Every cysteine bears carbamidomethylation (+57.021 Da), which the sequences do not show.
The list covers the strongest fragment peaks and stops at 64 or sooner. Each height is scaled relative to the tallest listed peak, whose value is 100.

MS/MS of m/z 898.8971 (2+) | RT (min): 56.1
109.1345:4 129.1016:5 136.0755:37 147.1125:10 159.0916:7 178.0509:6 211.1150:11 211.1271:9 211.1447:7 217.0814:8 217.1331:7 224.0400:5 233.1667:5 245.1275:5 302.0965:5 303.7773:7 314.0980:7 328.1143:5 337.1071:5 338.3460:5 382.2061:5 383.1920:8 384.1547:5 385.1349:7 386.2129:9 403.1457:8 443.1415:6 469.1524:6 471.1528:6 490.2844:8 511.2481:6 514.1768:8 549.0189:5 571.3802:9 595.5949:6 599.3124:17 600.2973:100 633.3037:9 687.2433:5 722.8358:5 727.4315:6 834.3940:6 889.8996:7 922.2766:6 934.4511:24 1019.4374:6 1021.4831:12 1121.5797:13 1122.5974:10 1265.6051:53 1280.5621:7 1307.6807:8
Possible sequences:
1. ADDTEPFSPELTESMK (probable)
Formula: C76H117N17O31S
Monoisotopic mass: 1795.7822 Da
Mass error: -1.4 ppm
Bond coverage: 6 of 15
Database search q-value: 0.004
Observed mass: 1795.780 Da
Residues the ladder does not order: A1-D3, P6-F7, P9-M15
What each peak is: 129.1016 [y1-H2O], 147.1125 [y1], 302.0965 [b3], 385.1349 [b4-H2O], 403.1457 [b4], 511.2481 [y9^2], 514.1768 [b5-H2O], 633.3037 [y11^2], 889.8996 [prec-H2O^2], 934.4511 [y8], 1021.4831 [y9], 1265.6051 [y11]

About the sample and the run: The sample analysed here came from Actinia fragacea. The sample: material: nematocysts; extract: SDT buffer protein extract, trypsin digest. Protein digestion was performed with trypsin. Recorded on Q Exactive HF.